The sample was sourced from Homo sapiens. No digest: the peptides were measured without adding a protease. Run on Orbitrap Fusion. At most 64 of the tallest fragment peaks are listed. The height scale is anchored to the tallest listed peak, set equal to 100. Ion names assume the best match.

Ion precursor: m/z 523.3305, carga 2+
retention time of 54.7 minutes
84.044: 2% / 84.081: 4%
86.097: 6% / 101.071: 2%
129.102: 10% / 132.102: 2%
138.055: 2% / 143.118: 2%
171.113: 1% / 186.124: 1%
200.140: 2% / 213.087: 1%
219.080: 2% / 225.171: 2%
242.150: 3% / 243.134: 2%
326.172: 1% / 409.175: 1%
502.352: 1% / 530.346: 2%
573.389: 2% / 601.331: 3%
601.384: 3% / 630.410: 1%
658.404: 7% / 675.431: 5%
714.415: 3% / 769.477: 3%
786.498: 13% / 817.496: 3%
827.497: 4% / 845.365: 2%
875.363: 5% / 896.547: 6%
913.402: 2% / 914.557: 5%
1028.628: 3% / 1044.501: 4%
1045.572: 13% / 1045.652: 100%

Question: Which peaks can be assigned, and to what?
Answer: 132.102 [y1+ +L], 530.346 [b4+], 601.384 [b5+ +A], 658.404 [b6+ +G], 786.498 [b7+ +K], 914.557 [b8+ +Q], 242.150 [y2-H2O+], 243.134 [y2-NH3+], 769.477 [b7-NH3+], 896.547 [b8-H2O+], 502.352 [a4+], 573.389 [a5+], 630.410 [a6+], 1045.652 [parent+], 84.044 [Imm-Q-NH3], 84.081 [Imm-K-NH3], 86.097 [Imm-L/I], 101.071 [Imm-Q]

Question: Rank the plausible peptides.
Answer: RLIFAGKQL
Certainty: near certain

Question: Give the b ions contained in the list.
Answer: b4, b5, b6, b7 and b8.

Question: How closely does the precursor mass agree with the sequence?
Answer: That is an error of +2.0 ppm, since the calculated m/z is 523.3295.